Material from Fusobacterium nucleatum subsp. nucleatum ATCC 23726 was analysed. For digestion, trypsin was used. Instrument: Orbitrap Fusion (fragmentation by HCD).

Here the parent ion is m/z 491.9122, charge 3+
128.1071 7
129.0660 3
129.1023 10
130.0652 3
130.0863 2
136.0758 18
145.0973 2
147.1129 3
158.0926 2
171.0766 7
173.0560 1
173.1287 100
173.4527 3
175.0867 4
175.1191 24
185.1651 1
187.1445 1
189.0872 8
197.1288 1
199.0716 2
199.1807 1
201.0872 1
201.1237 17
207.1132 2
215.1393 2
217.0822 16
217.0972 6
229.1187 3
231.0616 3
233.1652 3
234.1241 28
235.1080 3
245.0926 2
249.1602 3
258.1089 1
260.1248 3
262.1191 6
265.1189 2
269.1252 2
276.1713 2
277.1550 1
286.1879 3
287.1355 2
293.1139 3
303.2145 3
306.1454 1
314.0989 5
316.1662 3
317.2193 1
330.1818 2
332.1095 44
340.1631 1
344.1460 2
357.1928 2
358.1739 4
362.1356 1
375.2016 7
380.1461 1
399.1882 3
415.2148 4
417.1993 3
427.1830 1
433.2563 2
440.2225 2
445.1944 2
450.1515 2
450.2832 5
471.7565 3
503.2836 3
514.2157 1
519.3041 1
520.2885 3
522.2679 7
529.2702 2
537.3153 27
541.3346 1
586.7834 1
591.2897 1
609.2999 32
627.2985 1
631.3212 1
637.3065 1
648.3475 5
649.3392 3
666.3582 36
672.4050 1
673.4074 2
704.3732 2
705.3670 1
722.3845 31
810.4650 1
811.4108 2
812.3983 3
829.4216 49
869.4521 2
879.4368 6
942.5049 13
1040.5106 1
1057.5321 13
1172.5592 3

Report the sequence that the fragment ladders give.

The precursor has m/z 491.9122 and charge 3+, which gives a neutral mass of 1472.715 Da.

y ions, from the C-terminus, starting at water plus a proton (19.018):
y1 175.1191: +156.1013 = R
y2 303.2145: +128.0954 = K
y3 450.2832: +147.0687 = F
y4 537.3153: +87.0321 = S
y5 666.3582: +129.0429 = E
y6 829.4216: +163.0634 = Y
y7 942.5049: +113.0833 = L/I
y8 1057.5321: +115.0272 = D
y9 1172.5592: +115.0271 = D
Interval from the last y ion to the full peptide (MH+): 301.16 = a gap of unknown composition

Take a proton (1.007) as the start and read the b series from the N-terminus:
b2 201.1237: +200.1164 = a gap, perhaps L/I + S, or T + V
b4 417.1993: +216.0756 = a gap, perhaps D + T, or E + S

b 201.1237 plus y 1172.5592 differs from the neutral mass plus two protons by 101.05 = T

Combined: [200.1164]TDDLYESFKR. These steps give only the mass of each gap. Leu and Ile weigh the same, so both are written L.

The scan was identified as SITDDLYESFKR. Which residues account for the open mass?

200.1164: SI, 200.116 by calculation
Total: 1472.715 Da calculated, 1472.715 Da from the precursor.

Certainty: 99%
Assignments: immonium Y at 136.08 | y1-NH3+ at 158.09 | a2+ at 173.13 | y1+ at 175.12 | internal IT-CO at 187.14 | internal TD-CO at 189.09 | internal IT-H2O at 197.13 | internal TD-H2O at 199.07 | b2+ at 201.12 | internal SF-CO at 207.11 | internal IT at 215.14 | internal TD at 217.08 | internal SF-H2O at 217.10 | internal DL at 229.12 | internal DD at 231.06 | internal SF at 235.11 | internal LY-CO at 249.16 | internal YE-CO at 265.12 | internal FK at 276.17 | internal LY at 277.16 | y2-NH3+ at 286.19 | internal YE at 293.11 | y2+ at 303.21 | internal TDD-H2O at 314.10 | internal TDD at 332.11 | internal DDL at 344.15 | internal YES-H2O at 362.14 | internal YES at 380.15 | b4-H2O+ at 399.19 | y6++ at 415.21 | b4+ at 417.20 | y3-NH3+ at 433.26 | internal ITDD at 445.19 | y3+ at 450.28 | y7++ at 471.76 | b5-H2O+ at 514.22 | y4-H2O+ at 519.30 | y4-NH3+ at 520.29 | y8++ at 529.27 | y4+ at 537.32 | y9++ at 586.78 | b6-H2O+ at 627.30 | y10++ at 637.31 | y5-H2O+ at 648.35 | y5+ at 666.36 | y6-H2O+ at 811.41 | y6-NH3+ at 812.40 | y6+ at 829.42 | y7+ at 942.50 | y8-NH3+ at 1040.51 | y8+ at 1057.53 | y9+ at 1172.56